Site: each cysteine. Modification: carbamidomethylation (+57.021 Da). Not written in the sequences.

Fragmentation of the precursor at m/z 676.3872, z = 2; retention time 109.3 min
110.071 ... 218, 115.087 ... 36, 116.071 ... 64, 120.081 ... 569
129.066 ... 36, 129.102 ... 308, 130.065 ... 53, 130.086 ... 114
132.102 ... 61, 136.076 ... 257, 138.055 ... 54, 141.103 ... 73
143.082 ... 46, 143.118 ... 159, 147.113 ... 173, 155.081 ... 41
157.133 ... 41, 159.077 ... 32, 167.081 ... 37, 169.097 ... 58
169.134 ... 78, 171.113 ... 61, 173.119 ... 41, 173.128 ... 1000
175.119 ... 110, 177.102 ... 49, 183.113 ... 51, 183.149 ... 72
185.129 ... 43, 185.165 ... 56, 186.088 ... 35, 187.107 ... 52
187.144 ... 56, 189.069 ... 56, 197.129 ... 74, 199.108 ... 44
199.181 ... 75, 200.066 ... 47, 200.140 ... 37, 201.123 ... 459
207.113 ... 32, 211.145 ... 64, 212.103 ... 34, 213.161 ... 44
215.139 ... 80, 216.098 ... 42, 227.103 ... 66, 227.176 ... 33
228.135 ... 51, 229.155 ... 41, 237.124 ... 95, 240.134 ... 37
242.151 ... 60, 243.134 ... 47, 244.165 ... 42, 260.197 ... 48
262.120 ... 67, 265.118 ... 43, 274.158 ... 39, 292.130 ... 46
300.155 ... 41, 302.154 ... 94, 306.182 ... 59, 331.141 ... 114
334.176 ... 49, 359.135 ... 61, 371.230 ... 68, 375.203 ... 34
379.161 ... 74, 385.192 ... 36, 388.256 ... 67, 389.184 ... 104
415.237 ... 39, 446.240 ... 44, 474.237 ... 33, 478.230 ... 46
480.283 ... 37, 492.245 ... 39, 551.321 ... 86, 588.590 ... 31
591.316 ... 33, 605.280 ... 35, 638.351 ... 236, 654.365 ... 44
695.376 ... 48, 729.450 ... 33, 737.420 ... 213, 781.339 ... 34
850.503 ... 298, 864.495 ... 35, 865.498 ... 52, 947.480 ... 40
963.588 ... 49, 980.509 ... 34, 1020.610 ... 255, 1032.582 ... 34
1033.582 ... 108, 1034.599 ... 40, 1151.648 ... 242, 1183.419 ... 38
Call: TVMGILVSYQIK
Assignment confidence: 99%
PTMs: none; Formula: C62H106N14O17S; Mass error: +1.3 ppm; Share of listed intensity explained: 56%; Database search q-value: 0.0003; From protein: S-arrestin (SAG, P08168); Residues: 319-330; Protein's organism: Bos taurus; Order not fixed by the main ion series: T1-V2
Ions assigned: y1-H2O+ 129.102, y1-NH3+ 130.086, imm(Y) 136.076, internal-GI-CO 143.118, y1+ 147.113, internal-VS-H2O 169.097, internal-GI 171.113, a2+ 173.128, b2-H2O+ 183.113, internal-LV-CO 185.165, internal-VS 187.107, internal-MG 189.069, internal-IL-CO 199.181, b2+ 201.123, internal-LV 213.161, internal-IL 227.176, internal-QI 242.151, y2+ 260.197, internal-YQ 292.130, internal-MGI 302.154, y3-NH3+ 371.230, internal-SYQ 379.161, y3+ 388.256, b4+ 389.184, internal-MGIL 415.237, internal-VSYQ 478.230, internal-SYQI 492.245, y4+ 551.321, y5+ 638.351, y6+ 737.420, y7+ 850.503, y8+ 963.588, y9+ 1020.610, y10+ 1151.648

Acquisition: The origin of the sample is Bos taurus. Experimental condition: material: rod outer segment membranes. Digestion of the proteins employed trypsin. Which instrument and fragmentation? Orbitrap Exploris 480 and HCD.